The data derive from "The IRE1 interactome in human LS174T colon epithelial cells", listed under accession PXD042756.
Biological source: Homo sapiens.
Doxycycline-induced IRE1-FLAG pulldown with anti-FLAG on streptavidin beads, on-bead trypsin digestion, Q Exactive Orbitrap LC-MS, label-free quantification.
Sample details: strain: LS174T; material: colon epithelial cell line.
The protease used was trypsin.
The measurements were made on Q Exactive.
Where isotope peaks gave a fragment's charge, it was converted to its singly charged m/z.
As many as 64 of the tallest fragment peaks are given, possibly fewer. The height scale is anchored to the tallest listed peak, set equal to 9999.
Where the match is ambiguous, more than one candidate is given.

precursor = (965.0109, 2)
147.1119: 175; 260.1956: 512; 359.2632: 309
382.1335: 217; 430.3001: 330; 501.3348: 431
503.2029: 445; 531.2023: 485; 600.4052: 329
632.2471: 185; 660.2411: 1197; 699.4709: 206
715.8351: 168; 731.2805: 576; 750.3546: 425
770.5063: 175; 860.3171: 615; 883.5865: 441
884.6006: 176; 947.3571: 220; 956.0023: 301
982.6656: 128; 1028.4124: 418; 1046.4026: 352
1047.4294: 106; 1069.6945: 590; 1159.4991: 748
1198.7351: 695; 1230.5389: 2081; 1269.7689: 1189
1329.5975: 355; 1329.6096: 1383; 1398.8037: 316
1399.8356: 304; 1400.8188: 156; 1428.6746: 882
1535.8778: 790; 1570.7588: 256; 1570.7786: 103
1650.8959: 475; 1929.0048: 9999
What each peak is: y_1 +K (147.1119), y_2 +L (260.1956), y_3 +V (359.2632), y_4 +A (430.3001), y_5 +A (501.3348), y_6 +V (600.4052), y_7 +V (699.4709), y_8 +A (770.5063), y_9 +L (883.5865), y_10 +V (982.6656), y_11 +S (1069.6945), y_12 +E (1198.7351), y_13 +A (1269.7689), y_14 +E (1398.8037), y_15 +H (1535.8778), y_16 +D (1650.8959), b_4 (531.2023), b_5 +E (660.2411), b_6 +A (731.2805), b_7 +E (860.3171), b_8 +S (947.3571), b_9 +V (1046.4026), b_10 +L (1159.4991), b_11 +A (1230.5389), b_12 +V (1329.6096), b_13 +V (1428.6746), b_14++ +A (750.3546), b_15 +A (1570.7588), b_9-H2O (1028.4124), a_4 (503.2029), a_5 (632.2471), parent-H2O++ (956.0023), parent (1929.0048), int DHE (382.1335)
Plausible peptides:
1. FMDHEAESVLAVVAAVLK | secure, 99%
PTMs: none
Chemical formula: C87H141N21O26S
Intensity explained: 95%
Bond coverage: 16 of 17
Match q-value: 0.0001
Protein: Unconventional myosin-Ib (MYO1B, O43795)
Protein positions: 263-280
Organism: Homo sapiens